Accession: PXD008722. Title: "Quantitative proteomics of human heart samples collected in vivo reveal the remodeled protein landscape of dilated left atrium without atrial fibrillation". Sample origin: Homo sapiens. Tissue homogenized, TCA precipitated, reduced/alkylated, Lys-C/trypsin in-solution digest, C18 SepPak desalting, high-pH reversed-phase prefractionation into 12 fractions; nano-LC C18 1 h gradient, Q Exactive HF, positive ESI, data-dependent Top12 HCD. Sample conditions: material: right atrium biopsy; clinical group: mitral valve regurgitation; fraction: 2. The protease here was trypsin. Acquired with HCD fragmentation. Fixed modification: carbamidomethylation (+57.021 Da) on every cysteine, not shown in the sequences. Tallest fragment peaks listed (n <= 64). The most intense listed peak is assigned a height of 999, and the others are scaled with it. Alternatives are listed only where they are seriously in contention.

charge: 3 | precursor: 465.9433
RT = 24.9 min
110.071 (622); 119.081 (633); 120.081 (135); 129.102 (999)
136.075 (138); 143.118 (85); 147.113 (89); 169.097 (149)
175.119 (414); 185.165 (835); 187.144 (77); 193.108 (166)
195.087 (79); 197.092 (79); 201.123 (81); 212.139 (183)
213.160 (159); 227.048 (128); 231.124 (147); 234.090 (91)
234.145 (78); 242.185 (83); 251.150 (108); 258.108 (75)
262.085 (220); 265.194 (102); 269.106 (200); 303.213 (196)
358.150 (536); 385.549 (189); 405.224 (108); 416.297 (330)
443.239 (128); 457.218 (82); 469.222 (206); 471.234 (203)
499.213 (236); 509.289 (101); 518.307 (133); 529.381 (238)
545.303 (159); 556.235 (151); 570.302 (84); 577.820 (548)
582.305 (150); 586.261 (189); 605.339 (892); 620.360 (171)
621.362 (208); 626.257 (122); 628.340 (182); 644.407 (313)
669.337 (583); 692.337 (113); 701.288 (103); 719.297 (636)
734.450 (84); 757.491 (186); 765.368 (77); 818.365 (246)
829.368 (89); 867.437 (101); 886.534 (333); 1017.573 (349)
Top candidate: IKHMEIDIIKR
Match confidence: firm
Close rivals: none
PTMs: none
Error: +0.9 ppm
Intensity explained: 28%
Bond coverage: 9 of 10
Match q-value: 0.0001
Source protein: Vacuolar protein sorting-associated protein 26B (VPS26B, Q4G0F5)
Location: 202-212
Taxon: Homo sapiens
Observed mass: 1394.808 Da
Fragment annotation:
110.071 (622) Imm-H; 119.081 (633) ?; 120.081 (135) ?; 129.102 (999) ?
136.075 (138) ?; 143.118 (85) ?; 147.113 (89) ?; 169.097 (149) ?
175.119 (414) y1; 185.165 (835) ?; 187.144 (77) ?; 193.108 (166) ?
195.087 (79) ?; 197.092 (79) ?; 201.123 (81) ?; 212.139 (183) ?
213.160 (159) ?; 227.048 (128) ?; 231.124 (147) ?; 234.090 (91) ?
234.145 (78) ?; 242.185 (83) b2; 251.150 (108) ?; 258.108 (75) ?
262.085 (220) ?; 265.194 (102) y4++; 269.106 (200) ?; 303.213 (196) y2
358.150 (536) ?; 385.549 (189) y9+++; 405.224 (108) ?; 416.297 (330) y3
443.239 (128) ?; 457.218 (82) ?; 469.222 (206) ?; 471.234 (203) ?
499.213 (236) ?; 509.289 (101) y8++; 518.307 (133) ?; 529.381 (238) y4
545.303 (159) ?; 556.235 (151) ?; 570.302 (84) ?; 577.820 (548) y9++
582.305 (150) ?; 586.261 (189) ?; 605.339 (892) ?; 620.360 (171) ?
621.362 (208) ?; 626.257 (122) ?; 628.340 (182) ?; 644.407 (313) y5
669.337 (583) ?; 692.337 (113) ?; 701.288 (103) ?; 719.297 (636) ?
734.450 (84) ?; 757.491 (186) y6; 765.368 (77) ?; 818.365 (246) ?
829.368 (89) ?; 867.437 (101) b7; 886.534 (333) y7; 1017.573 (349) y8